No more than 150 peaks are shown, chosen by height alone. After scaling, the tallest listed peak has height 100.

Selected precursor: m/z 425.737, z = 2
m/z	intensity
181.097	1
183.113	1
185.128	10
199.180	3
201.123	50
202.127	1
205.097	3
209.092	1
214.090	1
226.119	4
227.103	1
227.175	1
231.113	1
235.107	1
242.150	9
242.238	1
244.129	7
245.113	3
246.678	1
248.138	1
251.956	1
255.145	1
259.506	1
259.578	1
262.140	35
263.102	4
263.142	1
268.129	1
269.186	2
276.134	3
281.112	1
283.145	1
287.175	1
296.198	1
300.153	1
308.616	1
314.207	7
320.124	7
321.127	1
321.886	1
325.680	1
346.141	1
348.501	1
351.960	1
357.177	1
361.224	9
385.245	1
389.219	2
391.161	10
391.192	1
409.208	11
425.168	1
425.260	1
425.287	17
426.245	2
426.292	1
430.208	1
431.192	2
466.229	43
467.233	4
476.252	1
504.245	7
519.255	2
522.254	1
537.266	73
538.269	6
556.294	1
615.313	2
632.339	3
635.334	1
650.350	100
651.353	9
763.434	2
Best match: SLLAGFDK - 99%
Chemical formula: C39H63N9O12
Theoretical neutral mass: 849.4596 Da
Explained intensity: 86%
Backbone bonds with an ion: 6 of 7
Protein match: Acyl carrier protein (CTHT_0050230, G0SBG9)
Species: Chaetomium thermophilum
Residues whose order the peaks leave open: D7-K8
Assigned peaks:
262.140 → y2 +DK
409.208 → y3 +F
466.229 → y4 +G
537.266 → y5 +A
650.350 → y6 +L
325.680 → y6^2+
763.434 → y7 +L
201.123 → b2 +SL
314.207 → b3 +L
385.245 → b4 +A
244.129 → y2-H2O
245.113 → y2-NH3
519.255 → y5-H2O
632.339 → y6-H2O
183.113 → b2-H2O
296.198 → b3-H2O
185.128 → internal-LA
199.180 → internal-LL-CO
205.097 → internal-GF
227.175 → internal-LL
235.107 → internal-FD-CO
242.150 → internal-LAG
263.102 → internal-FD
276.134 → internal-AGF
320.124 → internal-GFD
389.219 → internal-LAGF
391.161 → internal-AGFD
202.127 → b2 isotope
263.142 → y2 isotope
321.127 → internal-GFD isotope
467.233 → y4 isotope
538.269 → y5 isotope
651.353 → y6 isotope

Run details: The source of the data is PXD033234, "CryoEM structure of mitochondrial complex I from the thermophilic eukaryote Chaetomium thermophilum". Species of origin: Thermochaetoides thermophila. The sample was digested using trypsin. Acquisition: HCD on Orbitrap Fusion Lumos.